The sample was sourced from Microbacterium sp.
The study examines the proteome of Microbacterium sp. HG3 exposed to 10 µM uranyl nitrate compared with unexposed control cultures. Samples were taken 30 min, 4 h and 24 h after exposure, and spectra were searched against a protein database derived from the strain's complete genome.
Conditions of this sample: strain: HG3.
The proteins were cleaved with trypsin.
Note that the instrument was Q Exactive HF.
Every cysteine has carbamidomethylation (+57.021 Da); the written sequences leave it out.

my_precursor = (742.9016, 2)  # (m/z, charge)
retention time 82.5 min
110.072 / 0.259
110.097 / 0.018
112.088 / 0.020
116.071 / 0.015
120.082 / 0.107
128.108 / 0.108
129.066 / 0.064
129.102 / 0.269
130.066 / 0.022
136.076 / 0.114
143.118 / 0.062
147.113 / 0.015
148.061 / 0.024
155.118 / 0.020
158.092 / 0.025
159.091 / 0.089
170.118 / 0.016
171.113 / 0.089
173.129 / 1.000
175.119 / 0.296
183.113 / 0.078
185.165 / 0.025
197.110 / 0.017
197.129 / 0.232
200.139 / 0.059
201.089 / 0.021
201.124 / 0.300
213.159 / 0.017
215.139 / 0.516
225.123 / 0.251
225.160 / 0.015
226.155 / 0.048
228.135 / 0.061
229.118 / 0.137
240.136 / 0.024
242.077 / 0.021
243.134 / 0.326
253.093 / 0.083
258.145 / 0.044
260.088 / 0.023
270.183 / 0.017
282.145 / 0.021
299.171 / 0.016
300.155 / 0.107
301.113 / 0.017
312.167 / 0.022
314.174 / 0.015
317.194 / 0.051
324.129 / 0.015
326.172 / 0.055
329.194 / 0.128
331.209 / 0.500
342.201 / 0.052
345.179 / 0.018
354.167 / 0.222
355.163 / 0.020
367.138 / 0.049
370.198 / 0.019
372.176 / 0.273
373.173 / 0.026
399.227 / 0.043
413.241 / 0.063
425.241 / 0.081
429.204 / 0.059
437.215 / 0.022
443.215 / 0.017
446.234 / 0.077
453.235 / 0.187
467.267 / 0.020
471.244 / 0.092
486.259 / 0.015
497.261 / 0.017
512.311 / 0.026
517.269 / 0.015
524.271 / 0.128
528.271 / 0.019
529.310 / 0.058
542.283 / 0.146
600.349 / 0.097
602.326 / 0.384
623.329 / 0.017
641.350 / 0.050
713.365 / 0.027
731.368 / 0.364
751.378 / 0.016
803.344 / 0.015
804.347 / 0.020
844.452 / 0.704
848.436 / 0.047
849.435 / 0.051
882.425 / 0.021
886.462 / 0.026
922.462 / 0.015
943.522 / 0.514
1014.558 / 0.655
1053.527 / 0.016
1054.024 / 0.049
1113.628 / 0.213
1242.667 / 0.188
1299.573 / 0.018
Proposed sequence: EIEVAVLEGVDGVR
Conf.: 99%
Molecular formula: C64H109N17O23; Calculated monoisotopic mass: 1483.7882 Da; Bonds covered: 10 of 13; Observed mass: 1483.789 Da
Assigned peaks: y_1 (175.119), y_3 (331.209), y_4 (446.234), y_6 (602.326), y_7 (731.368), y_8 (844.452), y_9 (943.522), y_10 (1014.558), y_11 (1113.628), y_12 (1242.667), b_2 (243.134), b_3 (372.176), b_4 (471.244), b_5 (542.283), b_6 (641.350), y_1-NH3 (158.092), y_7-H2O (713.365), b_2-H2O (225.123), b_3-H2O (354.167), b_4-H2O (453.235), b_5-H2O (524.271), a_2 (215.139), int. VA-CO (143.118), int. VA (171.113), int. VL-CO (185.165), int. EV-CO (201.124), int. VL (213.159), int. EV (229.118), int. VAV (270.183), int. EVA-H2O (282.145), int. EVA (300.155), int. IEV (342.201), int. EVAV (399.227), int. IEVA (413.241), R-NH3 immonium (112.088)